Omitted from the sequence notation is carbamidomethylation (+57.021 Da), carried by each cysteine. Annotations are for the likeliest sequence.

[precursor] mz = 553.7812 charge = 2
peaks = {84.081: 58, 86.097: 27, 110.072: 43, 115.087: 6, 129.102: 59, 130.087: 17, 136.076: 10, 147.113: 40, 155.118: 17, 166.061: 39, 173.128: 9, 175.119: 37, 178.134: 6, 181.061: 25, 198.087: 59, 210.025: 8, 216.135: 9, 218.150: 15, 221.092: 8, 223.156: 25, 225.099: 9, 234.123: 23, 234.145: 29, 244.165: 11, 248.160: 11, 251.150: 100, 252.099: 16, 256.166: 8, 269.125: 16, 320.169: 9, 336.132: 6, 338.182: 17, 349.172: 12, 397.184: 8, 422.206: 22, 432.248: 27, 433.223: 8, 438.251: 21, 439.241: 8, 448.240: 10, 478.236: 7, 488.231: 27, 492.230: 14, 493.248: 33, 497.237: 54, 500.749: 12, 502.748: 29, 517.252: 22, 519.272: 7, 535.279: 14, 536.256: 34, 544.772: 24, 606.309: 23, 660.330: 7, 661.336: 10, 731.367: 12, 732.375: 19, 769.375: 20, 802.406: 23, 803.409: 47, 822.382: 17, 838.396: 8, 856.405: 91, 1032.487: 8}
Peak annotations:
| m/z | ion |
|---|---|
| 84.081 | imm. K-NH3 |
| 86.097 | imm. L/I |
| 110.072 | imm. H |
| 129.102 | y1-H2O |
| 130.087 | y1-NH3 |
| 136.076 | imm. Y |
| 147.113 | y1 |
| 223.156 | a2 |
| 248.160 | y2 |
| 251.150 | b2 |
| 320.169 | b3-H2O |
| 338.182 | b3 |
| 432.248 | y4 |
| 488.231 | y9-H2O++ |
| 497.237 | y9++ |
| 519.272 | y5 |
| 544.772 | prec-H2O++ |
| 606.309 | y6 |
| 769.375 | y7 |
| 838.396 | y8-H2O |
| 856.405 | y8 |
Interpretation: LHSYSSPSTK [0.99]
Elemental formula: C48H75N13O17
Calculated monoisotopic mass: 1105.5404 Da
Matched intensity: 48%
Species: Homo sapiens
Order not fixed by the main ion series: P7-S8

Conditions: The analysed material came from Homo sapiens. Protein cleavage by trypsin. Acquired on Q Exactive HF with HCD.